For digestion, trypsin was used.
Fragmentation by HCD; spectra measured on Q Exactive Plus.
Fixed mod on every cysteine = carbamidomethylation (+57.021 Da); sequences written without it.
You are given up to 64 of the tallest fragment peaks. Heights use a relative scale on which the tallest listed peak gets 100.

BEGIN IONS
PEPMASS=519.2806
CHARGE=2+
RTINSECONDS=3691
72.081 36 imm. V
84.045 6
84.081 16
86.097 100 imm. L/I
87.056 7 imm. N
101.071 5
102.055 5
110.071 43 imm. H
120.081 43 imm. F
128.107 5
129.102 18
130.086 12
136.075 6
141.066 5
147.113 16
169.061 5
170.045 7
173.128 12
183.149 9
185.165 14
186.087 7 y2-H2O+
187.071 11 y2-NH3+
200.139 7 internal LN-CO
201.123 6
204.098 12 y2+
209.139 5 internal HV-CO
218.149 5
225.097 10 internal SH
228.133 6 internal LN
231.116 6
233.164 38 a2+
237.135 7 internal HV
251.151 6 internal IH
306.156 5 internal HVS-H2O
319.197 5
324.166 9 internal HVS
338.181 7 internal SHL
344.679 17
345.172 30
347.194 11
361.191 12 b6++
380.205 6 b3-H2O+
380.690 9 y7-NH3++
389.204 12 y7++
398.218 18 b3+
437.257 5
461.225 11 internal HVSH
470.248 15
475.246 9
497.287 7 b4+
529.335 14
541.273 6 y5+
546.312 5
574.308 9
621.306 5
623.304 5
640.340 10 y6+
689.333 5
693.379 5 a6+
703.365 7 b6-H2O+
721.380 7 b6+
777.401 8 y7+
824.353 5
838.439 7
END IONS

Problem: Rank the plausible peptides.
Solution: FIHVSHLNA, 98%

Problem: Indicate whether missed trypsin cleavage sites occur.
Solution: None present.

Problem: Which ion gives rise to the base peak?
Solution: mz=86.097; ion=imm. L/I; description=the immonium ion of leucine or isoleucine